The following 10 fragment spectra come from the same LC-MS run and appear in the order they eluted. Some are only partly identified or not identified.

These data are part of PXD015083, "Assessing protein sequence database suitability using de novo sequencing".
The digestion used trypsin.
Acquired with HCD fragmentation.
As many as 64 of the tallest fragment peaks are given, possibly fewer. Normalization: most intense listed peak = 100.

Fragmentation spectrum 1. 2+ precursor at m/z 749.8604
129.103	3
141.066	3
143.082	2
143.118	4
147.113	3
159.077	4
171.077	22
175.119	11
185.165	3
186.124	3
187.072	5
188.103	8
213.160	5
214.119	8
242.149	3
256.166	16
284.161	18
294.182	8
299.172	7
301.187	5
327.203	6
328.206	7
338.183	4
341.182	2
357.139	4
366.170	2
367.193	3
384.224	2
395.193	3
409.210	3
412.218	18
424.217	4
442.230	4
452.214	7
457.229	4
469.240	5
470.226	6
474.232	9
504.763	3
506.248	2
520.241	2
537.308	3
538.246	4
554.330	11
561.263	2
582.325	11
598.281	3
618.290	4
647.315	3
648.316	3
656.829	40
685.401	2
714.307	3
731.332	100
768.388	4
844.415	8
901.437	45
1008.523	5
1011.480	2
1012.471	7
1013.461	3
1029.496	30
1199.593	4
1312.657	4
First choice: GEP(ox)GIQGLP(ox)GSP(ox)GER [fair, 75%]
Fragment ions:
- 143.082: internal P(ox)G-CO
- 159.077: a2
- 171.077: internal P(ox)G
- 175.119: y1
- 187.072: b2
- 242.149: internal IQ
- 284.161: internal P(ox)GI
- 299.172: internal GIQ
- 341.182: internal GLP(ox)G
- 357.139: b4
- 366.170: y7 2+
- 412.218: internal P(ox)GIQ
- 442.230: a5
- 452.214: b5-H2O
- 469.240: internal P(ox)GIQG
- 470.226: b5
- 474.232: y4
- 506.248: y10-H2O 2+
- 561.263: y5
- 582.325: internal P(ox)GIQGL
- 598.281: b6
- 618.290: y6
- 648.316: y13-NH3 2+
- 656.829: y13 2+
- 714.307: y7-NH3
- 731.332: y7
- 768.388: b8
- 844.415: y8
- 901.437: y9
- 1011.480: y10-H2O
- 1012.471: y10-NH3
- 1029.496: y10
- 1199.593: y12
- 1312.657: y13

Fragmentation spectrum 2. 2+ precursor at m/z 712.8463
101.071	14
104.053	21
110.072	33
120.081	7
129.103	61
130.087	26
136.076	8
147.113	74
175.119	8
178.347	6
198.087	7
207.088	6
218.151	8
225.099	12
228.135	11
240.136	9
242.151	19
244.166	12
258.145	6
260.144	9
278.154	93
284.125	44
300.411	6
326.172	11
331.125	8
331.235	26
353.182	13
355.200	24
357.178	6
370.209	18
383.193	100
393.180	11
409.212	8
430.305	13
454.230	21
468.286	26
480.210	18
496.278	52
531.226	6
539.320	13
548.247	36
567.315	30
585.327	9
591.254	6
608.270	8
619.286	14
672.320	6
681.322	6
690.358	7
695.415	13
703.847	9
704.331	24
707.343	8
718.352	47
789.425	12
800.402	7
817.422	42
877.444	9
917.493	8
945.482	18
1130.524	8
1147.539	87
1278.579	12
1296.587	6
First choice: unknown

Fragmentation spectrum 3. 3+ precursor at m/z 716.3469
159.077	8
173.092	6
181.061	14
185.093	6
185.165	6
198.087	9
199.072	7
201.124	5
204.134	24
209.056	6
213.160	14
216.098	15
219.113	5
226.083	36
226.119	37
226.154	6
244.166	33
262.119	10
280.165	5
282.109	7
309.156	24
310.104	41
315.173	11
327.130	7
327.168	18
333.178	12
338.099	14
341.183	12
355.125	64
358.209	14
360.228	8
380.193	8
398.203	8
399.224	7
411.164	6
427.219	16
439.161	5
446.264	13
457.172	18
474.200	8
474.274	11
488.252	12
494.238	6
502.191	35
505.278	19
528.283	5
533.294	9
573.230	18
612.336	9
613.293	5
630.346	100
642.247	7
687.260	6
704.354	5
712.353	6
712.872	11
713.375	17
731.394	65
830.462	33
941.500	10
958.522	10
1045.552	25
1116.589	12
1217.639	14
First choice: (cam)-EGEFANPQTASQVTPSLEGK [tentative, 60%]
Fragment ions:
- 159.077: a1
- 173.092: internal TA
- 185.093: internal PS
- 201.124: internal VT
- 204.134: y2
- 216.098: a2
- 219.113: internal FA
- 226.083: b2-H2O
- 226.119: internal PQ
- 309.156: internal PQT-H2O
- 327.168: internal PQT
- 333.178: y3
- 355.125: b3-H2O
- 398.203: internal PQTA
- 399.224: internal TPSL
- 427.219: internal PSLE
- 446.264: y4
- 502.191: b4-H2O
- 533.294: y5
- 573.230: b5-H2O
- 612.336: y6-H2O
- 613.293: internal PQTASQ
- 630.346: y6
- 712.872: y14-H2O 2+
- 713.375: y14-H2O 2+ isotope
- 731.394: y7
- 830.462: y8
- 941.500: y9-NH3
- 958.522: y9
- 1045.552: y10
- 1116.589: y11
- 1217.639: y12

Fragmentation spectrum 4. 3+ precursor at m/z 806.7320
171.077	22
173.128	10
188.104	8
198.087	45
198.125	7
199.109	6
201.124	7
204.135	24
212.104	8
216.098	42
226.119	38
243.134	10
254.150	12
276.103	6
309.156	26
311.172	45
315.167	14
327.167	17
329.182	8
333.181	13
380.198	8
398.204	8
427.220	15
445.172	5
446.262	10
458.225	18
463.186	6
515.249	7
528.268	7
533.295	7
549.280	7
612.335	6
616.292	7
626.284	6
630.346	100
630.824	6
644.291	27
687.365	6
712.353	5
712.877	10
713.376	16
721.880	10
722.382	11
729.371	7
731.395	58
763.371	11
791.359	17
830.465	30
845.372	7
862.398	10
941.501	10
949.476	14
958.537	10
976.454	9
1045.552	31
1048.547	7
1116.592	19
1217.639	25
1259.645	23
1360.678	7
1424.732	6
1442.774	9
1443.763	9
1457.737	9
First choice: ASRE(me)GEFANPQTASQVTPSLEGK [tentative, 40%]; alternatively ASR(me)EGEFANPQTASQVTPSLEGK [speculative, 25%]; alternatively ASREGE(me)FANPQTASQVTPSLEGK [speculative, 20%]
Same sequence; the site is what is uncertain.
Fragment ions for the leading candidate:
- 173.128: internal VT-CO
- 188.104: internal SQ-CO
- 198.087: internal SQ-H2O
- 198.125: internal PQ-CO
- 199.109: internal TP
- 201.124: internal VT
- 204.135: y2
- 212.104: internal NP
- 216.098: internal SQ
- 226.119: internal PQ
- 243.134: internal LE
- 309.156: internal PQT-H2O
- 311.172: internal QVT-H2O
- 315.167: y3-H2O
- 327.167: internal PQT
- 329.182: internal QVT
- 333.181: y3
- 398.204: internal PQTA
- 427.220: internal PSLE
- 446.262: y4
- 533.295: y5
- 612.335: y6-H2O
- 626.284: b6-H2O
- 630.346: y6
- 644.291: b6
- 712.877: y14-H2O 2+
- 713.376: y7-H2O
- 721.880: y14 2+
- 722.382: y14 2+ isotope
- 731.395: y7
- 763.371: a7
- 791.359: b7
- 830.465: y8
- 845.372: b8-NH3
- 862.398: b8
- 941.501: y9-NH3
- 958.537: y9
- 976.454: b9
- 1045.552: y10
- 1116.592: y11
- 1217.639: y12
- 1424.732: y14-H2O

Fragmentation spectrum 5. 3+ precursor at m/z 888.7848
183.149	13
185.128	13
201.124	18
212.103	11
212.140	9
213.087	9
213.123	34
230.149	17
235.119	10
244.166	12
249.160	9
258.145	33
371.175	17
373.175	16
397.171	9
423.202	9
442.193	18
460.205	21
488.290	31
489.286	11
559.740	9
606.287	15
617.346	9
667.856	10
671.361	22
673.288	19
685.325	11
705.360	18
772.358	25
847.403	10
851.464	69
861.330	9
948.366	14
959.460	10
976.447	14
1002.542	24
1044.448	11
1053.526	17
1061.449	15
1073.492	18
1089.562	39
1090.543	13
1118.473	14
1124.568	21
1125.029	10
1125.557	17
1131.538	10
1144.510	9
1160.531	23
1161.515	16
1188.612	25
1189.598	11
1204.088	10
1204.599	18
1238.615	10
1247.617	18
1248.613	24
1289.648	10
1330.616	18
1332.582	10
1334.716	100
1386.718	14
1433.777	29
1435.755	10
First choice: (cam)-LSDSVSYGDHIVPIC(cam)LPHEELVK [fair, 80%]
Fragment ions:
- 230.149: a2
- 258.145: b2
- 371.175: internal PIC(cam)
- 373.175: b3
- 442.193: b4-H2O
- 460.205: b4
- 559.740: b10 2+
- 606.287: internal PHEEL
- 617.346: y5
- 667.856: y11 2+
- 705.360: internal PHEELV
- 851.464: y7
- 1053.526: y18 2+
- 1118.473: b10
- 1124.568: y9
- 1204.088: y21 2+
- 1204.599: y21 2+ isotope
- 1238.615: y22-H2O 2+
- 1247.617: y22 2+
- 1330.616: b12
- 1334.716: y11
- 1433.777: y12

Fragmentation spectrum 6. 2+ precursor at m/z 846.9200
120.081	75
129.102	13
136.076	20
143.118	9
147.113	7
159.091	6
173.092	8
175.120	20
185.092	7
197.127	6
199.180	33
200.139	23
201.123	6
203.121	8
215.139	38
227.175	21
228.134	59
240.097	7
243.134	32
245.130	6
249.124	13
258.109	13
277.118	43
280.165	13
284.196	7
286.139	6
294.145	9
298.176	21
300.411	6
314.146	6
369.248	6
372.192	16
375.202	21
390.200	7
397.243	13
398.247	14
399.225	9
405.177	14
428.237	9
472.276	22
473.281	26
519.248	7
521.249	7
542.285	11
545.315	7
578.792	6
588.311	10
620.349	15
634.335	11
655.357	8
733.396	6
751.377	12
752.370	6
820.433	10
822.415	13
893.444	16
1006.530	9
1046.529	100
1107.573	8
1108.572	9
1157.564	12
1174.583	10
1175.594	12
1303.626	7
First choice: no peptide assigned

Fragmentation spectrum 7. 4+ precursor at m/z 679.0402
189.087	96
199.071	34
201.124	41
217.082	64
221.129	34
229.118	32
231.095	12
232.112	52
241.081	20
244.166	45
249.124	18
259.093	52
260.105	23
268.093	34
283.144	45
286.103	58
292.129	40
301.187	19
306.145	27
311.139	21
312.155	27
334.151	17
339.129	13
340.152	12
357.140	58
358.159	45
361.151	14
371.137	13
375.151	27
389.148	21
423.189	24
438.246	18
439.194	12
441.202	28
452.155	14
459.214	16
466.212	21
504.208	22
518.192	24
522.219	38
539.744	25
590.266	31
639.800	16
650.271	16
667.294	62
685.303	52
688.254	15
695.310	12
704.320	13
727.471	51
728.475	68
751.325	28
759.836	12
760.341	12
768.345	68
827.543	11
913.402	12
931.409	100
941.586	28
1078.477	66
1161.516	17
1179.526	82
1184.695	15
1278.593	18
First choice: no peptide assigned

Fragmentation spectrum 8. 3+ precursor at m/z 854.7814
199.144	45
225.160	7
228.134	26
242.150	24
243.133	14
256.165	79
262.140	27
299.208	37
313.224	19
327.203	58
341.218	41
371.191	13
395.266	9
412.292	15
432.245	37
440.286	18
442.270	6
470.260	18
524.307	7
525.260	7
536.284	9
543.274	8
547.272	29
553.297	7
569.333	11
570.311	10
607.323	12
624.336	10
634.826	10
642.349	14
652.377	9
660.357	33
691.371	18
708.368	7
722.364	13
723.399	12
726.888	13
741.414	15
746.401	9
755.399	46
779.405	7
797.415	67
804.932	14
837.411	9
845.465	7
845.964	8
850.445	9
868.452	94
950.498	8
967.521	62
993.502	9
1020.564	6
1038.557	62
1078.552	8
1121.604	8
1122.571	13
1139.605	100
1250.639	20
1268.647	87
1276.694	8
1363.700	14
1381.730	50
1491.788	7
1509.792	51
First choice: FQPVHDLTIGVEFGARM(ox)ITIDGK as its M+2 isotope [fair, 65%]
Fragment ions:
- 723.399: y14-CH4SO 2+
- 726.888: y13 2+
- 746.401: y14-H2O 2+
- 755.399: y14 2+
- 797.415: b15-H2O 2+
- 967.521: y18-H2O 2+
- 1020.564: y9
- 1121.604: b20 2+
- 1491.788: y14-H2O
- 1509.792: y14

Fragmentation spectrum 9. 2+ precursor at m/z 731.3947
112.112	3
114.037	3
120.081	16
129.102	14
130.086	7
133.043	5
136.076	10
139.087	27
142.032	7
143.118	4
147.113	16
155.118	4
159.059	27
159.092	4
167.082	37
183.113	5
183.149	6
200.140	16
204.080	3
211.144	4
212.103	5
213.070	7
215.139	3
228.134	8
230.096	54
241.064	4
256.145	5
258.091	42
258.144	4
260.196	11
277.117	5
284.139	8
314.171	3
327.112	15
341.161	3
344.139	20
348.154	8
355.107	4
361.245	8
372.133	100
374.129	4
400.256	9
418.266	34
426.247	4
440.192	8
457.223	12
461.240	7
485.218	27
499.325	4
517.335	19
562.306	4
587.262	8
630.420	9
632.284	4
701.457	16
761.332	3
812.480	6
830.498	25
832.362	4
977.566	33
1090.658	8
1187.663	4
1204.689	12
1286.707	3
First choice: (+26)-C(cam)ANLFEALVGTLK [good, 90%]
Backbone bonds with an ion: 11 of 12
Fragment ions:
- 120.081: Imm-F
- 129.102: y1-H2O
- 130.086: y1-NH3
- 133.043: Imm-C(cam)
- 147.113: y1
- 159.059: a1
- 200.140: internal NL-CO
- 215.139: internal TL
- 228.134: internal NL
- 230.096: a2
- 258.091: b2
- 258.144: internal VGT
- 260.196: y2
- 277.117: internal FE
- 314.171: internal EAL
- 344.139: a3
- 348.154: internal FEA
- 355.107: b3-NH3
- 361.245: y3
- 372.133: b3
- 400.256: y4-H2O
- 418.266: y4
- 457.223: a4
- 461.240: internal LFEA
- 485.218: b4
- 499.325: y5-H2O
- 517.335: y5
- 630.420: y6
- 632.284: b5
- 701.457: y7
- 761.332: b6
- 812.480: y8-H2O
- 830.498: y8
- 832.362: b7
- 977.566: y9
- 1090.658: y10
- 1187.663: y11-NH3
- 1204.689: y11

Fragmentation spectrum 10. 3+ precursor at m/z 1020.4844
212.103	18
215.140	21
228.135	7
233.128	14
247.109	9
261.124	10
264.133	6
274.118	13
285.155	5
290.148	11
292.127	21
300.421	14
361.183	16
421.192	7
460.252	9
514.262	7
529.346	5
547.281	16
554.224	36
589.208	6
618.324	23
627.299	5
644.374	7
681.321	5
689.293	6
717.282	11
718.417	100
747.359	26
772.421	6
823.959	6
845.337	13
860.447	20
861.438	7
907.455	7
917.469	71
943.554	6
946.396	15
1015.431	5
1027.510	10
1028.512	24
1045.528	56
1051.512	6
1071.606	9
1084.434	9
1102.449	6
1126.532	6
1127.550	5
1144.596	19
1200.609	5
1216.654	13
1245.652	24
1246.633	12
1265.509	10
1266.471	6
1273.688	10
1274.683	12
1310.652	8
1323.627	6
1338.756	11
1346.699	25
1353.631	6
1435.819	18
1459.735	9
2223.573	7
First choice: (cam)-FSFDYQTSSYGPYLTTVQGLEASVADR [fair, 75%]
Fragment ions:
- 215.140: internal LT
- 228.135: internal VQ
- 233.128: internal PY-CO
- 261.124: internal PY
- 264.133: a2
- 274.118: b2-H2O
- 285.155: internal VQG
- 290.148: y2
- 292.127: b2
- 361.183: y3
- 421.192: b3-H2O
- 460.252: y4
- 514.262: y10-H2O 2+
- 547.281: y5
- 554.224: b4
- 618.324: y6
- 689.293: a5
- 717.282: b5
- 747.359: y7
- 845.337: b6
- 860.447: y8
- 917.469: y9
- 946.396: b7
- 1015.431: b8-H2O
- 1027.510: y10-H2O
- 1028.512: y10-NH3
- 1045.528: y10
- 1102.449: b9-H2O
- 1127.550: y11-NH3
- 1144.596: y11
- 1245.652: y12
- 1265.509: b10-H2O
- 1266.471: b10-NH3
- 1346.699: y13